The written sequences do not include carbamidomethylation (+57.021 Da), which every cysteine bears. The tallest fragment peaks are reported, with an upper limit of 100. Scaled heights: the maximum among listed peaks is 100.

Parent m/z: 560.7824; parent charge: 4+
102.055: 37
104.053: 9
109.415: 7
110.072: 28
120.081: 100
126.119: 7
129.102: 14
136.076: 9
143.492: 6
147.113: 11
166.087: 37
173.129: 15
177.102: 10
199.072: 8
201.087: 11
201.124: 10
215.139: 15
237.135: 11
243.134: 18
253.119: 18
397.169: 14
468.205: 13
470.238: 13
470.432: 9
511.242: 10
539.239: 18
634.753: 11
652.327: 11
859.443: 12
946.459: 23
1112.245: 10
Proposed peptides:
* VHCAALAESLLESELFGHEK (confidence 90%)
Mods: only the fixed ones; Molecular formula: C98H154N26O32S; Calculated mass: 2239.0943 Da; Precursor mass error: +2.8 ppm; Matched intensity: 71%; Cleavages seen: 9 of 19; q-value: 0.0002; Source protein: Transcriptional regulator (HMPREF9195_01957, A0AA87NPB9)
What each peak is: 147.11 = y1, 470.24 = y4, 859.44 = y7, 946.46 = y8, 237.14 = b2, 397.17 = b3, 468.21 = b4, 539.24 = b5, 652.33 = b6, 129.10 = y1-H2O, 173.13 = int. SL-CO, 201.09 = int. AE, 201.12 = int. SL, 215.14 = int. LE-CO, 243.13 = int. LE, 102.06 = imm E, 110.07 = imm H, 120.08 = imm F

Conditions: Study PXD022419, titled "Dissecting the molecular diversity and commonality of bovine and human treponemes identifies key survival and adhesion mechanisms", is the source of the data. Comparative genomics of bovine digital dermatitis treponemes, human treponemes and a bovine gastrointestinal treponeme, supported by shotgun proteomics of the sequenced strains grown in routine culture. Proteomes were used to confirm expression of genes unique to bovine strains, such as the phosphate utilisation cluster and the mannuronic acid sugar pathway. Conditions of this sample: material: cell pellet. Proteolysis was carried out with trypsin. Note that the instrument was Q Exactive.